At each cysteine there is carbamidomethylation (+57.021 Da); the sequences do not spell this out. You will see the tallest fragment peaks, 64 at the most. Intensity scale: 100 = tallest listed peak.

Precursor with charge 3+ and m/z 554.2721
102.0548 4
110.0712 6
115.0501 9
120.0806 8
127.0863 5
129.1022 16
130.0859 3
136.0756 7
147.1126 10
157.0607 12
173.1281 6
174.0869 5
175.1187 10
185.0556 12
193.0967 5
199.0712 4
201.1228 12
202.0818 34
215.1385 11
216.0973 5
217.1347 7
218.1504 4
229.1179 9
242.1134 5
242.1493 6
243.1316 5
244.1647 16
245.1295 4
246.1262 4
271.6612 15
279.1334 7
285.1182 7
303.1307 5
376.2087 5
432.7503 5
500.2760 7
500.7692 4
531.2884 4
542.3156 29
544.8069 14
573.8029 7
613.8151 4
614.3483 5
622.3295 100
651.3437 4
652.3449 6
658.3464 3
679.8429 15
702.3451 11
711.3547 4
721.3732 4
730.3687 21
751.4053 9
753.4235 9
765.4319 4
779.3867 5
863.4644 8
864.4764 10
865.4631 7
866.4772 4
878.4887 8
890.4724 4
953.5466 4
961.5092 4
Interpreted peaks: y1 +R (175.1187), y4 +PNR (542.3156), y4++ (271.6612), y10++ (573.8029), y11++ +P (622.3295), y12++ +D (679.8429), y13++ +T (730.3687), b2 +SN (202.0818), b3 +T (303.1307), y6-NH3 (711.3547), y11-NH3++ (613.8151), b2-NH3 (185.0556), b3-H2O (285.1182), a2 (174.0869), internal NT (216.0973), internal PF-CO (217.1347), internal PF (245.1295), immonium F (120.0806)
Proposed peptide: SNTDPFSAIADPNRR
Certainty: very strong
Alternative assignments: none close
Mods: none; Monoisotopic mass: 1659.7965 Da; Mass error: -1.2 ppm; Explained intensity: 48%; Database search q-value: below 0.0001

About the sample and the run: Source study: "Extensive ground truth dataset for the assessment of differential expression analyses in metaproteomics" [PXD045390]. The proteins underwent trypsin digestion. Instrument used: Orbitrap Exploris 480. Fragmentation used: HCD.